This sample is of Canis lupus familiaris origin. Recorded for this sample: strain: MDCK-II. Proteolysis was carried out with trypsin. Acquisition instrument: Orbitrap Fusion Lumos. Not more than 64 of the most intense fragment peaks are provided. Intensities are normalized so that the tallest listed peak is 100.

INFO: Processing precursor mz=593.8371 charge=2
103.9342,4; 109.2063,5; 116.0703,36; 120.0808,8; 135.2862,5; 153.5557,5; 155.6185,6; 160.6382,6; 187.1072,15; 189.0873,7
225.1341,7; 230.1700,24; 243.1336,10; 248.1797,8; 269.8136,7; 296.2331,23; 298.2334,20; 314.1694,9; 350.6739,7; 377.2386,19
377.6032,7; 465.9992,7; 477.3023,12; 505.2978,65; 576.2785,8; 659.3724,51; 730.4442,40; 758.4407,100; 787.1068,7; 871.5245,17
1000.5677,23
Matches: {"[+229.1629]-FQPGVLEAP": "secure"}
Modified residues: a TMT 6/10/11-plex tag on the N-terminus; Formula: C53[13C]4H88N11[15N]O15; Theoretical neutral mass: 1185.6597 Da; Error: -0.0 ppm; Cleavages seen: 7 of 8; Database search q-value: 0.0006; Neutral mass: 1185.660 Da
Fragment annotation: 116.07 = y1, 187.11 = y2, 377.24 = b1, 505.30 = b2, 659.37 = b4, 758.44 = b5, 871.52 = b6, 1000.57 = b7, 477.30 = a2, 730.44 = a5, 243.13 = internal LE, 314.17 = internal LEA, 120.08 = F immonium, 230.17 = tag ion